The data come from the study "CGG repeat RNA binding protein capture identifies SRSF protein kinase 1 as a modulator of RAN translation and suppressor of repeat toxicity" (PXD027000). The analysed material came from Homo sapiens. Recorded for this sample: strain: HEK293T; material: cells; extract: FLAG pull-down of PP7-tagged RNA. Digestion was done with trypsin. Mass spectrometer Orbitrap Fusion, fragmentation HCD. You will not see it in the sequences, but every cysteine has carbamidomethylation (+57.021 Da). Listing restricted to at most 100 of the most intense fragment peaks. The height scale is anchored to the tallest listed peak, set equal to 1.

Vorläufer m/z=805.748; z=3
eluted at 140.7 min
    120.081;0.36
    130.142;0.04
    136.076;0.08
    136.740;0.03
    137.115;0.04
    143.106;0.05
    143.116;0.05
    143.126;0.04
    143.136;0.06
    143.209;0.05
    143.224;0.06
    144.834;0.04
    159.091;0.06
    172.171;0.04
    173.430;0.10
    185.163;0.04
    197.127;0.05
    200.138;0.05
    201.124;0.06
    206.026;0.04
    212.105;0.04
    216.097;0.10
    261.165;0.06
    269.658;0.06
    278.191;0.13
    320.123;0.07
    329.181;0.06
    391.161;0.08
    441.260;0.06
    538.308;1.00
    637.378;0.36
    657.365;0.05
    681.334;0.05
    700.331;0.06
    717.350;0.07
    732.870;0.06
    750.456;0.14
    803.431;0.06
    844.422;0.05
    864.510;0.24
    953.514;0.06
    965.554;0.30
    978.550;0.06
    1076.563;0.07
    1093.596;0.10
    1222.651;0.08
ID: FDGALNVDLTEFQTNLVPYPR[+6.0201]
Estimated confidence: almost certain
Mods: a heavy SILAC label on R21 | Elemental formula: C104[13C]6H165N27O34 | Calculated mass: 2414.2214 Da | Matched intensity: 73% | Bond coverage: 11 of 20 | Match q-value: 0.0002 | Measured neutral mass: 2414.222 Da
Matched peaks: 120.081: imm. F, 136.076: imm. Y, 197.127: internal VP, 216.097: internal TN, 261.165: y2-NH3, 269.658: y4(2+), 278.191: y2, 320.123: b3, 329.181: internal TNL, 391.161: b4, 441.260: y3, 538.308: y4, 637.378: y5, 700.331: b7-NH3, 717.350: b7, 750.456: y6, 864.510: y7, 965.554: y8, 1076.563: y9-NH3, 1093.596: y9, 1222.651: y10-H2O